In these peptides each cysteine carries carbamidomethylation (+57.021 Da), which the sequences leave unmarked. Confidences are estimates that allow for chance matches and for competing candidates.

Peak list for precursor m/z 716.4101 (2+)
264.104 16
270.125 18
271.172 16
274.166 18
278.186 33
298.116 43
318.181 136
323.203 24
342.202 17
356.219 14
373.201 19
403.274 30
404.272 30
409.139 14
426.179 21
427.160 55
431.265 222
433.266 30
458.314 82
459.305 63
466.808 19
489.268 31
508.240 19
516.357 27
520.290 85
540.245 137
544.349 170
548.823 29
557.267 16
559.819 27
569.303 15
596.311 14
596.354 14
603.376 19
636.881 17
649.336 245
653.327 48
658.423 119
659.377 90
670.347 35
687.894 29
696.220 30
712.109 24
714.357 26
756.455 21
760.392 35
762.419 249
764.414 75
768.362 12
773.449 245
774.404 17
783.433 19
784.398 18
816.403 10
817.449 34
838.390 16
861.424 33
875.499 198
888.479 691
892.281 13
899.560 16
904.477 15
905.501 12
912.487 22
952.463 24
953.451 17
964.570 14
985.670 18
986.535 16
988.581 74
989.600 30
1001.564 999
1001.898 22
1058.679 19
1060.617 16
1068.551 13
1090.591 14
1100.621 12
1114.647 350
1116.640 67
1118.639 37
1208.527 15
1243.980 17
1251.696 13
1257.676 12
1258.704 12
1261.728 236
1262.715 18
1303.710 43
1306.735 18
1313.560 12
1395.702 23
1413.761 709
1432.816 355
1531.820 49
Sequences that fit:
* GLFIIDDK[+72.0211]GILR (probable)
Chemical formula: C66H110N16O19
Calculated mass: 1430.8133 Da
Mass error: -5.4 ppm
Bonds covered: 5 of 11
Annotated peaks: 1001.564 (y8) | 888.479 (y7) | 1114.647 (y9) | 773.449 (y6) | 431.265 (b4) | 544.349 (b5) | 318.181 (b3) | 658.423 (y5) | 659.377 (b6) | 489.268 (FIID internal) | 403.274 (a4) | 548.823 (y9-18(2+)) | 516.357 (a5) | 342.202 (IID internal) | 774.404 (b7)

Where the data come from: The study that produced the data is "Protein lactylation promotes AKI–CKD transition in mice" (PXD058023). This one is from Mus musculus. The study asks whether protein lactylation drives the transition from acute kidney injury to chronic kidney disease in mice. Severe and moderate ischemic AKI models (35 or 25 min bilateral renal ischemia) were compared, and the lactylome of kidney tissue was profiled over time after injury. The sample: material: kidney. Digest: trypsin. MS used: timsTOF Pro. The software merged each recognised isotope cluster into one peak at charge 1.